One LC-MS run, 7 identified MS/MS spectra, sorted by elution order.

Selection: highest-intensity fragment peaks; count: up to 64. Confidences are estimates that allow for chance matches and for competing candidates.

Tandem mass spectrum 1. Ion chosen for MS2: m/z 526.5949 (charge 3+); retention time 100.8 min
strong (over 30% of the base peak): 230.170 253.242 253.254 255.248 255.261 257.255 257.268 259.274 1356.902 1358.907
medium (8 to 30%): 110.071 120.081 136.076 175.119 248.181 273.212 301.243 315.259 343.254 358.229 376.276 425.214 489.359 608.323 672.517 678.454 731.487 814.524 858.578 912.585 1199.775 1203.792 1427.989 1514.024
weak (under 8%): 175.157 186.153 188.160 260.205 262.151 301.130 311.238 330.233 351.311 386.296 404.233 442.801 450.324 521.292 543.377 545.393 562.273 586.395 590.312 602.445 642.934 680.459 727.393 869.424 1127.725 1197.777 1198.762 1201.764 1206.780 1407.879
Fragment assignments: {"175.119": "y1 +R", "262.151": "y2 +S", "425.214": "y3 +Y", "562.273": "y4 +H", "358.229": "b1 +[+229.1629]-Q", "521.292": "b2 +Y", "608.323": "b3 +S", "590.312": "b3-H2O", "330.233": "a1", "110.071": "immonium H", "120.081": "immonium F", "136.076": "immonium Y", "230.170": "whole tag"}
Best match: [+229.1629]-QYSFNFHYSR, good, 90%

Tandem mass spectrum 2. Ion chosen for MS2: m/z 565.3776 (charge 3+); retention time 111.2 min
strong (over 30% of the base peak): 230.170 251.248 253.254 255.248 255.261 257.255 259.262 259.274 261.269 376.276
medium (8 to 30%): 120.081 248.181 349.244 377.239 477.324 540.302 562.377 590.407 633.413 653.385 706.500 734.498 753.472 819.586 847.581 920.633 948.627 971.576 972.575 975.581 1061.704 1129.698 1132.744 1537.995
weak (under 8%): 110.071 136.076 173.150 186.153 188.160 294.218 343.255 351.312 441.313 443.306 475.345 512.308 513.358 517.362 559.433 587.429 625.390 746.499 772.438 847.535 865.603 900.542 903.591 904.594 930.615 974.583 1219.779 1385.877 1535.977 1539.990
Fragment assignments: {"376.276": "y1 +K[+229.1629]", "475.345": "y2 +V", "562.377": "y3 +S", "633.413": "y4 +A", "746.499": "y5 +L", "587.429": "b1 +[+229.1629]-K[+229.1629]", "294.218": "b1^2", "734.498": "b2 +F", "847.581": "b3 +L", "948.627": "b4 +T", "1061.704": "b5 +L", "1132.744": "b6 +A", "1219.779": "b7 +S", "930.615": "b4-H2O", "559.433": "a1", "706.500": "a2", "819.586": "a3", "920.633": "a4", "120.081": "immonium F", "230.170": "whole tag"}
Best match: [+229.1629]-K[+229.1629]FLTLASVK[+229.1629], firm, 99%

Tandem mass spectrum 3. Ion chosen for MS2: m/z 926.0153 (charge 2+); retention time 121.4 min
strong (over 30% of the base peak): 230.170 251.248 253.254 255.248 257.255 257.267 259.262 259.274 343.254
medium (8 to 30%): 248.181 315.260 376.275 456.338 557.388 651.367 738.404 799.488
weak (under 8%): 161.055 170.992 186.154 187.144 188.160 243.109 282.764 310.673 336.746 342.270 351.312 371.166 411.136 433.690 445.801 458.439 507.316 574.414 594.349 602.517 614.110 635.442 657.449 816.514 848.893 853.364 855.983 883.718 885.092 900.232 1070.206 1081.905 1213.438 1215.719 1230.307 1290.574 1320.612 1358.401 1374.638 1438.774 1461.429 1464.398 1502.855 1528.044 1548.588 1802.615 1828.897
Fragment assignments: {"376.275": "y1 +K[+229.1629]", "507.316": "y2 +M", "594.349": "y3 +S", "651.367": "y4 +G", "738.404": "y5 +S", "343.254": "b1 +[+229.1629]-I", "456.338": "b2 +L", "557.388": "b3 +T", "799.488": "b5 +QN", "315.260": "a1", "230.170": "whole tag"}
Best match: [+229.1629]-ILTQNQWSGSMK[+229.1629], firm, 99%

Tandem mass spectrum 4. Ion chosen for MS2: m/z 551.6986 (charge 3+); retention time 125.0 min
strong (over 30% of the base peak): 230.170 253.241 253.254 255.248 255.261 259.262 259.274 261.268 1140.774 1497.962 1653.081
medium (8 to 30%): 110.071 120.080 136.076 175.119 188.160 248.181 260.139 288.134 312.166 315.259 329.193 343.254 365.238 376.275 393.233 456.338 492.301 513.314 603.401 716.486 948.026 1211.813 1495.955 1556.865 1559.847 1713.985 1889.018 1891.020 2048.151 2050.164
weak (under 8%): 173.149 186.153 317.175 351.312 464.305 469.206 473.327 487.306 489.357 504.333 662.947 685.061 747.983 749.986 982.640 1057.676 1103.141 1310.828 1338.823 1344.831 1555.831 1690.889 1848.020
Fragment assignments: {"175.119": "y1 +R", "329.193": "y3 +PG", "513.314": "y5 +AI", "1310.828": "y10", "343.254": "b1 +[+229.1629]-L", "456.338": "b2 +L", "1140.774": "b6", "1211.813": "b7 +A", "662.947": "b8^2 +I", "312.166": "y3-NH3", "315.259": "a1", "1653.081": "p", "230.170": "whole tag"}
Best match: [+229.1629]-LLIK[+229.1629]VDAIPGR, good, 90%

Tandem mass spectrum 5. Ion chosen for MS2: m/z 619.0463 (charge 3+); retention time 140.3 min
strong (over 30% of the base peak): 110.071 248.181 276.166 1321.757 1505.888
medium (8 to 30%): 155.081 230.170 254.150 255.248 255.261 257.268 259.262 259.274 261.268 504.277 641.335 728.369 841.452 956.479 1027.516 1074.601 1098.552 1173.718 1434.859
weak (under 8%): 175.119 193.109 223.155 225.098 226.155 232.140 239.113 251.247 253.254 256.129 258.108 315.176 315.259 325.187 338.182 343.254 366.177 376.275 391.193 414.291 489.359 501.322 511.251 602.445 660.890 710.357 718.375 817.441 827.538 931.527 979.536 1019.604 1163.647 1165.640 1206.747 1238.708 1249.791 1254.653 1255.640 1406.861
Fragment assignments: {"376.275": "y1 +K[+229.1629]", "489.359": "y2 +I", "602.445": "y3 +I", "718.375": "b4", "817.441": "b5 +V", "110.071": "immonium H", "230.170": "whole tag"}
Best match: [+229.1629]-SQLC[+57.0215]VIVSHIIK[+229.1629], good, 90%

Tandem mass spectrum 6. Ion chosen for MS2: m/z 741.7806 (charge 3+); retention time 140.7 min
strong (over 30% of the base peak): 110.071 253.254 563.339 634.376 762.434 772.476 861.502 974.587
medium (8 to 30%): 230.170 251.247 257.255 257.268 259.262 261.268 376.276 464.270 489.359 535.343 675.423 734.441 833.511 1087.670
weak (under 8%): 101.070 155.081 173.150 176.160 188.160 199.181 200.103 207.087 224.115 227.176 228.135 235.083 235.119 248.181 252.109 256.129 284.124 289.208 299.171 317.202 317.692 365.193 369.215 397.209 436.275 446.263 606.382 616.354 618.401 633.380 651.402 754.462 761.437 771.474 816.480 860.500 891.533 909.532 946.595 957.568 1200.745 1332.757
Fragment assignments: {"376.276": "y1 +K[+229.1629]", "489.359": "y2 +I", "618.401": "y3 +E", "675.423": "y4 +G", "772.476": "y5 +P", "909.532": "y6 +H", "317.202": "b1 +[+229.1629]-S", "464.270": "b2 +F", "563.339": "b3 +V", "634.376": "b4 +A", "762.434": "b5 +Q", "861.502": "b6 +V", "974.587": "b7 +I", "1087.670": "b8 +I", "1200.745": "b9 +L", "754.462": "y5-H2O", "446.263": "b2-H2O", "957.568": "b7-NH3", "289.208": "a1", "436.275": "a2", "535.343": "a3", "606.382": "a4", "734.441": "a5", "833.511": "a6", "946.595": "a7", "155.081": "internal-PG", "199.181": "internal-II-CO", "200.103": "internal-AQ", "224.115": "internal-NH-CO", "227.176": "internal-II", "228.135": "internal-QV", "235.119": "internal-HP", "252.109": "internal-NH", "284.124": "internal-PGE", "299.171": "internal-VAQ", "365.193": "internal-LNH", "397.209": "internal-PGEI", "101.070": "immonium Q", "110.071": "immonium H", "230.170": "whole tag"}
Best match: [+229.1629]-SFVAQVIILNHPGEIK[+229.1629], firm, 99%

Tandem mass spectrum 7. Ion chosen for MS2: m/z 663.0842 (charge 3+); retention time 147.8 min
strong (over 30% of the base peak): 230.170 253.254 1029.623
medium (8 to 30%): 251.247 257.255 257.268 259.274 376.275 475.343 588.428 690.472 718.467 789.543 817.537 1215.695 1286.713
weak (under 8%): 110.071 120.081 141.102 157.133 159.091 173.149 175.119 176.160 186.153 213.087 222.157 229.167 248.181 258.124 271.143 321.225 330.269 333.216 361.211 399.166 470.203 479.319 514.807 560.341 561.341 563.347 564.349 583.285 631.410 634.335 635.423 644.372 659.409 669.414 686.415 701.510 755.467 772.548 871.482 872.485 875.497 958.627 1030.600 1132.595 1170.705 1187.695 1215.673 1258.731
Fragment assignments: {"376.275": "y1 +K[+229.1629]", "475.343": "y2 +V", "588.428": "y3 +I", "701.510": "y4 +I", "772.548": "y5 +A", "958.627": "y6 +W", "1170.705": "y8 +PD", "361.211": "b1 +[+229.1629]-M", "718.467": "b2 +K[+229.1629]", "817.537": "b3 +V", "1029.623": "b5 +PD", "1215.695": "b6 +W", "333.216": "a1", "690.472": "a2", "789.543": "a3", "1187.695": "a6", "399.166": "internal-PDW", "470.203": "internal-PDWA", "583.285": "internal-PDWAI", "669.414": "internal-K[+229.1629]VPD", "159.091": "immonium W", "230.170": "whole tag"}
Best match: [+229.1629]-MK[+229.1629]VPDWAIIVK[+229.1629], firm, 99%

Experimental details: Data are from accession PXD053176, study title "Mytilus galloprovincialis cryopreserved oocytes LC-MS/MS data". In terms of species, the sample is from Mytilus galloprovincialis. The digest was prepared with trypsin. Note that the instrument was LTQ Orbitrap Elite.